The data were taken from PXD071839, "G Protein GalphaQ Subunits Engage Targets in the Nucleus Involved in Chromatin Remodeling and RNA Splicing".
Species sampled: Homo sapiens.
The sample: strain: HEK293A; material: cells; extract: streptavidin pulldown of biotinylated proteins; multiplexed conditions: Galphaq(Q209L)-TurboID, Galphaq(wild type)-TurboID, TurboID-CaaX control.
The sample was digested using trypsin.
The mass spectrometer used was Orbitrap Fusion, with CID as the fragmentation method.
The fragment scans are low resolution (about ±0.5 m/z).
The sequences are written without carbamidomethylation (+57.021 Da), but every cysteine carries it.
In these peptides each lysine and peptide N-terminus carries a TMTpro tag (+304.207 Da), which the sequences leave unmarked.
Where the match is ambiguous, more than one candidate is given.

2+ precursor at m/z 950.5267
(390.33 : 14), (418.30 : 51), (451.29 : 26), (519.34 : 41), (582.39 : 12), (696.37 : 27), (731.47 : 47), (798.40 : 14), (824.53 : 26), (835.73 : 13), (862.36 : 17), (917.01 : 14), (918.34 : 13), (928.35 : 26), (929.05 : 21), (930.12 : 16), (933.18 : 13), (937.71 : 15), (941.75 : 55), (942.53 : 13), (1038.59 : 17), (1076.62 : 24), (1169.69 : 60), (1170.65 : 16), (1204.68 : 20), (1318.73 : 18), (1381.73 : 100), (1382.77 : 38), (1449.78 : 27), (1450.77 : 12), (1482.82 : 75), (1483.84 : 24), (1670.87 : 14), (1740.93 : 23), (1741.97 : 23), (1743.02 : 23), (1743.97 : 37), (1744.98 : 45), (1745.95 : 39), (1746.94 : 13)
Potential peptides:
1) ITPDMTLQNMK (0.99)
Modifications: only the fixed ones; Formula: C70[13C]14H144N16[15N]4O24S2; Theoretical neutral mass: 1899.0455 Da; Precursor error: -3.5 ppm; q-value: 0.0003; Protein: E3 SUMO-protein ligase RanBP2 (RANBP2, P49792); Organism: Homo sapiens; Measured neutral mass: 1899.039 Da; Residues whose order the peaks leave open: P3-D4
Ion assignments:
ion	m/z
y1	451.29
y2	582.39
y3	696.37
y4	824.53
y5	937.71
y6	1038.59
y7	1169.69
y9	1381.73
y10	1482.82
b1	418.30
b2	519.34
b4	731.47
b5	862.36
b7	1076.62
b8	1204.68
b9	1318.73
b10	1449.78
a1	390.33
prec-18^2	941.75
y7 M+1	1170.65
y9 M+1	1382.77
b10 M+1	1450.77
y10 M+1	1483.84